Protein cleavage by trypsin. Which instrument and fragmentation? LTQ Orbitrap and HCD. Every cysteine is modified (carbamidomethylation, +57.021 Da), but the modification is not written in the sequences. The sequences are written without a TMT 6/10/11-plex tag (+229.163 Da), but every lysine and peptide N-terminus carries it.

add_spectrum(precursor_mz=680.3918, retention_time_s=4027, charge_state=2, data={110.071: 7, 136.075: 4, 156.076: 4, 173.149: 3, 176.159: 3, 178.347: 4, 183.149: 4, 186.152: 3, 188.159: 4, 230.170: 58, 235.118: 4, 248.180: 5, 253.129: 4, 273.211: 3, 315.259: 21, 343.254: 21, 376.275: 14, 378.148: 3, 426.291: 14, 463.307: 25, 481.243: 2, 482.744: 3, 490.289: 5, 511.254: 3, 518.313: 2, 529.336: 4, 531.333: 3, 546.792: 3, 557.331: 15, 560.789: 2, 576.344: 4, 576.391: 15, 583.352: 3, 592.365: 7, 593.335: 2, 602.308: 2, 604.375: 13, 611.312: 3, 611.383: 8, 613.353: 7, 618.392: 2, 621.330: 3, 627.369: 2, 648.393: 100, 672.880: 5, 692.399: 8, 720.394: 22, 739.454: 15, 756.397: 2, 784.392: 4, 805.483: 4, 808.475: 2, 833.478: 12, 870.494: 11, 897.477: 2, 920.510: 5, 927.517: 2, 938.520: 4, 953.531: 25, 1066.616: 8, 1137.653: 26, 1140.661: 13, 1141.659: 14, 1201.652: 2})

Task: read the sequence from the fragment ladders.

The precursor is at m/z 680.3918, its charge is 2+, and its neutral mass is 1358.769 Da.

The y ladder begins at 19.018 (water plus a proton) and is read from the C-terminus:
y1 376.275: +357.257 = K(+229.16)
y2 463.307: +87.032 = S
y3 576.391: +113.084 = L/I
y4 739.454: +163.063 = Y
y5 870.494: +131.040 = M
From: last y ion; to: whole peptide (MH+); difference: 489.28 = a gap that fits L/I + M(+15.99), or P + Y, after taking off the terminal +229.16 (order open)

b series, reading in from the N-terminus, initial value a proton (1.007):
b1 343.254: +342.247 = L/I with the terminal +229.16
b2 490.289: +147.035 = M(+15.99)
b3 621.330: +131.041 = M
b4 784.392: +163.062 = Y
b5 897.477: +113.085 = L/I
From the end of the b ladder to the whole peptide (MH+, less water): 444.29 = a gap that fits K(+229.16) + S (order open)

We match the spectrum to LM(+15.99)MYISK, calculated mass 1358.771 Da. Telling L from I takes more than these masses.

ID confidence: 99%
Matched peaks:
parent-CH4SO++	648.393
intact tag	230.170
y2	463.307
y6-CH4SO	953.531
b4-CH4SO	720.394
a1	315.259
b1	343.254
b3-CH4SO	557.331
y4	739.454
y3	576.391
y1	376.275
b2-CH4SO	426.291
b5-CH4SO	833.478
y5	870.494
b6-CH4SO	920.510
b2	490.289
imm Y	136.075
b4	784.392
b3	621.330
a3	593.335
b5	897.477
a4	756.397